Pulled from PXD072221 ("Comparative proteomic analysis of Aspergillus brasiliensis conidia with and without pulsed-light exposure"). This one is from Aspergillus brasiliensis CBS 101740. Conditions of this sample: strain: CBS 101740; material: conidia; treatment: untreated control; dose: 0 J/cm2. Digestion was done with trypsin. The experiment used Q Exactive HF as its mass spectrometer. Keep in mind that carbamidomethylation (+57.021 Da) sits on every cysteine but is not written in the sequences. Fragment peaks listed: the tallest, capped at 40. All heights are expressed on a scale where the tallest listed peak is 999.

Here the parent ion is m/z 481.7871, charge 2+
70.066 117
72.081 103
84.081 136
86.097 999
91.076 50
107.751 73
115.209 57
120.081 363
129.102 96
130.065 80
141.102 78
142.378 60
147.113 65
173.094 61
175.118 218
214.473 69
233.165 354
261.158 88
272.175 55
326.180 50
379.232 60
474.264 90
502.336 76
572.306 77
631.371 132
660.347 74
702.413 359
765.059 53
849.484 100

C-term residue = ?
Arginine [R].

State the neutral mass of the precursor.
It comes to 961.560 Da, via (m/z − 1.00728) × 2.

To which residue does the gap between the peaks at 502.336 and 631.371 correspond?
The separation is 129.035, consistent with glutamate (E) at residue mass 129.043.

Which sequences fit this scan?
IFAETILR (very high)

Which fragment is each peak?
86.097 L/I immonium; 120.081 F immonium; 702.413 y6; 233.165 a2; 175.118 y1; 631.371 y5; 849.484 y7; 261.158 b2; 502.336 y4

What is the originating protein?
Nephrocystin 3-like N-terminal domain-containing protein (ASPBRDRAFT_666857, A0A1L9U2R5), residues 1687 to 1694.

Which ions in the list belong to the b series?
b2.

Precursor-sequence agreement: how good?
Error in ppm: 0.0 (calculated m/z 481.7871).